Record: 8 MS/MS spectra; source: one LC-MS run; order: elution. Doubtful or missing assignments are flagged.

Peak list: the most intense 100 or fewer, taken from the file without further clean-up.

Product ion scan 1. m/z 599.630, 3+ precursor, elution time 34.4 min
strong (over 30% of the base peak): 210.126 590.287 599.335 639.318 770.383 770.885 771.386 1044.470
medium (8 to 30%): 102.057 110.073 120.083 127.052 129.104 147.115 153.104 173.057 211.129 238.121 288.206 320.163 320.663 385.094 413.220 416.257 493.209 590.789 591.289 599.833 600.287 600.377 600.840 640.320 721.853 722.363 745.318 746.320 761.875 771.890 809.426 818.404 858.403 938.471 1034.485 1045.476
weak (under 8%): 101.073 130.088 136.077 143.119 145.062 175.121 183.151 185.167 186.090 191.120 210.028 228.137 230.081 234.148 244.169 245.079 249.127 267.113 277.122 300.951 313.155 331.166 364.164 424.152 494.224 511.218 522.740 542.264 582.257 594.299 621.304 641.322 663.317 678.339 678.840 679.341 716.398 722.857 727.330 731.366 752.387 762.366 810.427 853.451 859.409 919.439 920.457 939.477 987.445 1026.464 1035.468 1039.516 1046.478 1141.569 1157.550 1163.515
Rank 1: DNERTELEGLPEHEK selected as M+1 - 99%
Chemical formula: C74H118N22O30
Cleavages seen: 9 of 14
Residues the ladder does not order: D1-N2, E3-E6, H13-E14
Ions assigned: 102.057 is E immonium, 110.073 is H immonium, 129.104 is y1-H2O, 130.088 is y1-NH3, 147.115 is y1, 230.081 is b2, 320.163 is y5(2+), 320.663 is y5(2+) iso1, 364.164 is b6-H2O(2+), 413.220 is y3, 493.209 is internal-PEHE, 494.224 is b8(2+), 522.740 is b9(2+), 542.264 is y4, 621.304 is y5-H2O, 639.318 is y5, 640.320 is y5 iso1, 641.322 is y5 iso2, 745.318 is b6, 746.320 is b6 iso1, 809.426 is y7, 810.427 is y7 iso1, 858.403 is b7, 859.409 is b7 iso1, 920.457 is y8-H2O, 938.471 is y8, 939.477 is y8 iso1, 987.445 is b8, 1026.464 is b9-H2O, 1044.470 is b9, 1045.476 is b9 iso1, 1046.478 is b9 iso2, 1157.550 is b10

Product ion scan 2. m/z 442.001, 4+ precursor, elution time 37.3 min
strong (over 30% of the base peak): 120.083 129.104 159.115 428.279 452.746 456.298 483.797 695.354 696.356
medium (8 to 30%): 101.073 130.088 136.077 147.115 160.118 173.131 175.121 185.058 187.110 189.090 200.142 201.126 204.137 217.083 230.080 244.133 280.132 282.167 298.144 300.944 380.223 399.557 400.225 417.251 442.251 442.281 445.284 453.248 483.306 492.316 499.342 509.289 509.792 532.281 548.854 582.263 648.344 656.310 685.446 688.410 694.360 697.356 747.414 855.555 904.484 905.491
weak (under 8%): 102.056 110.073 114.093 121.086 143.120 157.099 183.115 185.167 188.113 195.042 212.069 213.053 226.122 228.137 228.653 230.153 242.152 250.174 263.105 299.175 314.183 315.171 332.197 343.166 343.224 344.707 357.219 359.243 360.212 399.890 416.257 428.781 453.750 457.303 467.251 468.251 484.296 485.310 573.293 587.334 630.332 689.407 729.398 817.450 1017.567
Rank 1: FDKTVGVISEDKIQGK selected as M+1 - 99%
Chemical formula: C78H130N20O26
Cleavages seen: 11 of 15
Residues the ladder does not order: F1-D2, K3-V5, D11-K12
Ions assigned: 101.073 is Q immonium, 102.056 is E immonium, 120.083 is F immonium, 121.086 is F immonium iso1, 129.104 is y1-H2O, 130.088 is y1-NH3, 147.115 is y1, 187.110 is y2-NH3, 188.113 is y2-NH3 iso1, 204.137 is y2, 263.105 is b2, 299.175 is internal-IQG, 315.171 is y3-NH3, 332.197 is y3, 344.707 is y6(2+), 357.219 is internal-DKI, 400.225 is y7-H2O(2+), 445.284 is y4, 452.746 is y8(2+), 453.248 is y8(2+) iso1, 453.750 is y8(2+) iso2, 509.289 is y9(2+), 509.792 is y9(2+) iso1, 587.334 is y11(2+), 630.332 is b6-H2O, 648.344 is b6, 688.410 is y6, 689.407 is y6 iso1, 729.398 is b7-H2O, 747.414 is b7, 817.450 is y7, 904.484 is y8, 905.491 is y8 iso1, 1017.567 is y9

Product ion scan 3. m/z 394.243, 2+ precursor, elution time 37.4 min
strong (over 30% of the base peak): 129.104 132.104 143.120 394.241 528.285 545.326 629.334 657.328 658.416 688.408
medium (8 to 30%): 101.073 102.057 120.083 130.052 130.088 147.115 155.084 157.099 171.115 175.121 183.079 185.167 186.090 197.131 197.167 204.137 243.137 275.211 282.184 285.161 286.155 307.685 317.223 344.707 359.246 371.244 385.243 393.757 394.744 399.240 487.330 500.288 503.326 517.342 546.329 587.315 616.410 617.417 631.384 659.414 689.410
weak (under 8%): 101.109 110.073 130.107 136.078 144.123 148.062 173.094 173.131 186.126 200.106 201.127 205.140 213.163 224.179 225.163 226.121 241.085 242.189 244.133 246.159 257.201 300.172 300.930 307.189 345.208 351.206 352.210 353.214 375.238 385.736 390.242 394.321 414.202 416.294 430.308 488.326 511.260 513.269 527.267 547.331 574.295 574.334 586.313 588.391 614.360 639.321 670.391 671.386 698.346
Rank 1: VGQLDKK - 99%
Chemical formula: C34H62N10O11
Cleavages seen: 6 of 6
Residues the ladder does not order: none
Ions assigned: 101.073 is Q immonium, 101.109 is K immonium, 129.104 is a2, 130.088 is y1-NH3, 130.107 is a2 iso1, 147.115 is y1, 157.099 is b2, 257.201 is y2-H2O, 275.211 is y2, 285.161 is b3, 307.189 is y5-H2O(2+), 307.685 is y5-NH3(2+), 344.707 is y6(2+), 345.208 is y6(2+) iso1, 390.242 is y3, 394.241 is prec(2+), 394.744 is prec(2+) iso1, 414.202 is internal-GQLD, 503.326 is y4, 513.269 is b5, 614.360 is y5-NH3, 631.384 is y5, 670.391 is y6-H2O, 671.386 is y6-NH3, 688.408 is y6, 689.410 is y6 iso1

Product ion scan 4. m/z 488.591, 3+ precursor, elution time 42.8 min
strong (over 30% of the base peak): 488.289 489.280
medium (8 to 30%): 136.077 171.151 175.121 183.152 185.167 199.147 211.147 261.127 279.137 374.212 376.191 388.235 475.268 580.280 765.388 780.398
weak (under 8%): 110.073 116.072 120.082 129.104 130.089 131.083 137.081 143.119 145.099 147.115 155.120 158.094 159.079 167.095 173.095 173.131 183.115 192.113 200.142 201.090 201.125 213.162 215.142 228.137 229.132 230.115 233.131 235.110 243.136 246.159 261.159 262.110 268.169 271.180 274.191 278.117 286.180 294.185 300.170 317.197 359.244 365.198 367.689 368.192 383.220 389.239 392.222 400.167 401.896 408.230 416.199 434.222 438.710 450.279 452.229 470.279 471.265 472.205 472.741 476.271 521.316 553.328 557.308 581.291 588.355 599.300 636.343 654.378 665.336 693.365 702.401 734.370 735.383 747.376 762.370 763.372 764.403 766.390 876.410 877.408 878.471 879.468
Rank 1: [Carbamidomethyl]-GIHSFYNLSAAAR - 60% or GIH[Carbamidomethyl]SFYNLSAAAR - 10% or something else - 30%
The peaks do not settle the modification site.
Ions assigned (first sequence): 110.073 is H immonium, 120.082 is F immonium, 136.077 is Y immonium, 137.081 is Y immonium iso1, 158.094 is y1-NH3, 175.121 is y1, 200.142 is a2, 228.137 is b2, 229.132 is y2-NH3, 230.115 is internal-SAA, 246.159 is y2, 300.170 is y3-NH3, 317.197 is y3, 365.198 is b3, 388.235 is y4, 389.239 is y4 iso1, 434.222 is b4-H2O, 438.710 is b7(2+), 452.229 is b4, 475.268 is y5, 476.271 is y5 iso1, 581.291 is b5-H2O, 588.355 is y6, 599.300 is b5, 702.401 is y7, 734.370 is a6, 762.370 is b6, 763.372 is b6 iso1, 876.410 is b7, 877.408 is b7 iso1

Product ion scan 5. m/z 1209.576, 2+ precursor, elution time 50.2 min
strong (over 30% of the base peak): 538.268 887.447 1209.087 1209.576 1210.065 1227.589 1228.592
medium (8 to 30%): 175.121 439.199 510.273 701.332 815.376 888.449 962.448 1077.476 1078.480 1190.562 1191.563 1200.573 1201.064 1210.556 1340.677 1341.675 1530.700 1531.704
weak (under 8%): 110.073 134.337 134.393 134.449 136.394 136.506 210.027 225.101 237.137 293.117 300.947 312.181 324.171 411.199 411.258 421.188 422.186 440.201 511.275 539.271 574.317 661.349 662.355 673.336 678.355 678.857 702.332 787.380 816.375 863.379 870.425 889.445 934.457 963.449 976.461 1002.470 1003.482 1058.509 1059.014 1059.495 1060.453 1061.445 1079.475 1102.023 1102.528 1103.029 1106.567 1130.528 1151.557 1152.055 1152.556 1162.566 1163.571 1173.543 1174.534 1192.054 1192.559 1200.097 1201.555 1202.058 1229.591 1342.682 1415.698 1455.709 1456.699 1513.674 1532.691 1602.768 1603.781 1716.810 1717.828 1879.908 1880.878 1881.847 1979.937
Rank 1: DVSHVYNFDIPQDPESYVHR selected as M+1 - 99%
Chemical formula: C108H153N29O35
Cleavages seen: 17 of 19
Residues the ladder does not order: P14-E15, Y17-V18
Ions assigned: 110.073 is H immonium, 175.121 is y1, 225.101 is internal-SH, 237.137 is internal-HV, 312.181 is y2, 324.171 is internal-VSH, 421.188 is b4-H2O, 439.199 is b4, 440.201 is b4 iso1, 510.273 is a5, 511.275 is a5 iso1, 538.268 is b5, 539.271 is b5 iso1, 574.317 is y4, 661.349 is y5, 662.355 is y5 iso1, 673.336 is a6, 701.332 is b6, 702.332 is b6 iso1, 787.380 is a7, 815.376 is b7, 816.375 is b7 iso1, 870.425 is y7-NH3, 887.447 is y7, 888.449 is y7 iso1, 889.445 is y7 iso2, 934.457 is a8, 962.448 is b8, 963.449 is b8 iso1, 1002.470 is y8, 1003.482 is y8 iso1, 1058.509 is y17(2+), 1059.014 is y17(2+) iso1, 1060.453 is b9-NH3, 1077.476 is b9, 1078.480 is b9 iso1, 1079.475 is b9 iso2, 1102.023 is y18(2+), 1102.528 is y18(2+) iso1, 1103.029 is y18(2+) iso2, 1130.528 is y9, 1151.557 is y19(2+), 1152.055 is y19(2+) iso1, 1152.556 is y19(2+) iso2, 1162.566 is a10, 1163.571 is a10 iso1, 1173.543 is b10-NH3, 1190.562 is b10, 1191.563 is b10 iso1, 1192.559 is b10 iso2, 1227.589 is y10, 1228.592 is y10 iso1, 1229.591 is y10 iso2, 1340.677 is y11, 1341.675 is y11 iso1, 1342.682 is y11 iso2, 1455.709 is y12, 1513.674 is b13-NH3, 1530.700 is b13, 1531.704 is b13 iso1, 1602.768 is y13, 1603.781 is y13 iso1, 1716.810 is y14

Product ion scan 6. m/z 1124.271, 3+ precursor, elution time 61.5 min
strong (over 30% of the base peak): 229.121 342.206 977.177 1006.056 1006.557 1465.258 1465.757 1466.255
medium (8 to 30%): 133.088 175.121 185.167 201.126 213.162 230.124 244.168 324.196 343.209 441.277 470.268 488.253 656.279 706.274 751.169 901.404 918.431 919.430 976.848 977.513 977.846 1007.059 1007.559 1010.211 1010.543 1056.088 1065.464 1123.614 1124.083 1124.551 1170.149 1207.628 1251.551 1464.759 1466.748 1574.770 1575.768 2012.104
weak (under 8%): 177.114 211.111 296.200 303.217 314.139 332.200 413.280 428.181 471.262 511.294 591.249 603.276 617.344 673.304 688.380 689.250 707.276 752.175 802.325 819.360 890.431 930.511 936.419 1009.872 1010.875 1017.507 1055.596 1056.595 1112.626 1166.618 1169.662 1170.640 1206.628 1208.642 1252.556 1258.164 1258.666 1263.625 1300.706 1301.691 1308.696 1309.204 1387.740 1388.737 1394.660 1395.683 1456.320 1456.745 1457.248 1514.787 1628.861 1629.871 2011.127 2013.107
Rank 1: unidentified

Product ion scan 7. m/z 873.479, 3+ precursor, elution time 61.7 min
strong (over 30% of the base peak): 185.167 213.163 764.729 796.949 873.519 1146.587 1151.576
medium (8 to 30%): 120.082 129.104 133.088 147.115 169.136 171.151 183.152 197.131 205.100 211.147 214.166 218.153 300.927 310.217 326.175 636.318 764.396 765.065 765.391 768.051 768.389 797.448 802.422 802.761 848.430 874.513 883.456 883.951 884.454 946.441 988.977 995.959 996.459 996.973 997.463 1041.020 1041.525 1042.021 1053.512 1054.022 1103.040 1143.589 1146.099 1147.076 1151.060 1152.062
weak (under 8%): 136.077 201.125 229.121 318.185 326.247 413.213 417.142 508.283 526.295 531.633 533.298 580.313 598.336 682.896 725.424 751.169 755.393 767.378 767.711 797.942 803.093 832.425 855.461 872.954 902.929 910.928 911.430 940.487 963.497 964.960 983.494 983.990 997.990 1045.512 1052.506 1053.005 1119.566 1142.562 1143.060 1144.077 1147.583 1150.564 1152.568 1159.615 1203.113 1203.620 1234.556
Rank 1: LVLPIDSLAADAFSNDAKIETVDAK selected as M+2 - 45% or LVLPIDSIAADAFSNDAKIETVDAK selected as M+2 - 45%
Mass alone cannot separate the I and L versions.
Ions assigned (first sequence): 120.082 is F immonium, 129.104 is y1-H2O, 147.115 is y1, 185.167 is a2, 201.125 is y2-NH3, 213.163 is b2, 214.166 is b2 iso1, 218.153 is y2, 326.247 is b3, 533.298 is y5, 764.396 is y22(3+), 764.729 is y22(3+) iso1, 765.065 is y22(3+) iso2, 883.456 is y17(2+), 883.951 is y17(2+) iso1, 884.454 is y17(2+) iso2, 983.494 is y19(2+), 983.990 is y19(2+) iso1, 1041.020 is y20(2+), 1041.525 is y20(2+) iso1, 1042.021 is y20(2+) iso2, 1146.099 is y22(2+)

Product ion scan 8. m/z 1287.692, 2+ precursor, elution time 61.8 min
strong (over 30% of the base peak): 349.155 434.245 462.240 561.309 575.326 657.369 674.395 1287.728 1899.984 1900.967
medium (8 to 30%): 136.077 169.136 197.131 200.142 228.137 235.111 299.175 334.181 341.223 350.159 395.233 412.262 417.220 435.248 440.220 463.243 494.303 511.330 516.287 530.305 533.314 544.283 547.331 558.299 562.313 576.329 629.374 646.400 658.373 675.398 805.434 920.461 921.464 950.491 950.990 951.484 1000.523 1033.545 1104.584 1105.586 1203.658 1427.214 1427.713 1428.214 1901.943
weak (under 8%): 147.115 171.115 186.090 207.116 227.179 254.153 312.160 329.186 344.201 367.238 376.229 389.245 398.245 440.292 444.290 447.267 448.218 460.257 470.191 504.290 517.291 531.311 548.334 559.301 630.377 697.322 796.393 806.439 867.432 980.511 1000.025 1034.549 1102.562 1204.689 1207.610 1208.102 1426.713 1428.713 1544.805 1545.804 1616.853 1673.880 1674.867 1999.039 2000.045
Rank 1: YANIIVPEGGENLVAIDMLTNQAK selected as M+1 - 99%
Chemical formula: C113H185N29O37S
Cleavages seen: 16 of 23
Residues the ladder does not order: Y1-A2, P7-E8, G10-L13, N21-A23
Ions assigned: 136.077 is Y immonium, 147.115 is y1, 169.136 is internal-VP-CO, 171.115 is internal-VA, 186.090 is internal-AN, 197.131 is internal-VP, 200.142 is y2-H2O, 207.116 is a2, 227.179 is internal-II, 228.137 is internal-NI, 235.111 is b2, 299.175 is internal-ANI, 329.186 is y3-NH3, 341.223 is internal-NII, 349.155 is b3, 350.159 is b3 iso1, 398.245 is internal-NLVA, 412.262 is internal-ANII, 434.245 is a4, 435.248 is a4 iso1, 440.292 is internal-NIIV, 460.257 is y4, 462.240 is b4, 463.243 is b4 iso1, 470.191 is internal-PEGGE, 544.283 is y5-NH3, 547.331 is a5, 548.334 is a5 iso1, 558.299 is b5-NH3, 559.301 is b5-NH3 iso1, 561.309 is y5, 562.313 is y5 iso1, 575.326 is b5, 576.329 is b5 iso1, 646.400 is a6, 657.369 is b6-NH3, 658.373 is b6-NH3 iso1, 674.395 is b6, 675.398 is b6 iso1, 805.434 is y7, 806.439 is y7 iso1, 920.461 is y8, 921.464 is y8 iso1, 950.491 is y18(2+), 950.990 is y18(2+) iso1, 951.484 is y18(2+) iso2, 1000.025 is y19(2+), 1000.523 is y19(2+) iso1, 1033.545 is y9, 1034.549 is y9 iso1, 1104.584 is y10, 1105.586 is y10 iso1, 1203.658 is y11, 1616.853 is y15, 1673.880 is y16, 1899.984 is b18, 1999.039 is y19, 2000.045 is y19 iso1

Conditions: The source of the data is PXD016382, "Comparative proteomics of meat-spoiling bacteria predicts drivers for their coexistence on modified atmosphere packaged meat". Conditions of this sample: material: bacterial cells; medium: meat simulation medium; time: exponential growth phase. Proteolytic enzyme: trypsin. Fragment spectra were generated by HCD and measured on Q Exactive HF-X.